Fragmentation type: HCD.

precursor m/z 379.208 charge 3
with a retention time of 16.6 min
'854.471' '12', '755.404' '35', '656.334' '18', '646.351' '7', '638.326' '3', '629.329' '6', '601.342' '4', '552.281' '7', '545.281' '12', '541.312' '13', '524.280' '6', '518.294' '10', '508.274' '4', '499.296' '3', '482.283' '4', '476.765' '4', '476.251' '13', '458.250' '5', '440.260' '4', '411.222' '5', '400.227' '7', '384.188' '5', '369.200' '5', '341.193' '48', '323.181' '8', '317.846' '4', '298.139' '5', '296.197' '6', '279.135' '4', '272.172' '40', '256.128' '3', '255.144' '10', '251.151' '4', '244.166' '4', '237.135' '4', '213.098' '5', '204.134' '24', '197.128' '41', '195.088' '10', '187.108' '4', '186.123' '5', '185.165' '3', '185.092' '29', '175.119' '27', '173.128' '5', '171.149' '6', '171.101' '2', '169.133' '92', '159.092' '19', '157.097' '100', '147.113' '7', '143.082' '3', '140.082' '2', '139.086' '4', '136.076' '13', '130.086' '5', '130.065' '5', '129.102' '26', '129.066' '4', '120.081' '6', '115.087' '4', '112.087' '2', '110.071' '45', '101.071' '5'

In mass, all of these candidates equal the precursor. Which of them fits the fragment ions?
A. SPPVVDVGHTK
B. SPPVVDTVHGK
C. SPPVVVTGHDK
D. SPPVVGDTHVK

Select B (SPPVVDTVHGK).

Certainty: 99%
Peak labels:
147.113 y1
204.134 y2
341.193 y3
171.101 y3^2
440.260 y4
541.312 y5
656.334 y6
755.404 y7
854.471 y8
317.846 y9^3
185.092 b2
129.102 y1-H2O
130.086 y1-NH3
186.123 y2-H2O
187.108 y2-NH3
323.181 y3-H2O
524.280 y5-NH3
638.326 y6-H2O
369.200 y7-H2O^2
157.097 a2
169.133 internal-PV-CO
195.088 internal-HG
197.128 internal-PV
237.135 internal-VH
296.197 internal-PVV
411.222 internal-PVVD
508.274 internal-PPVVD
110.071 imm. H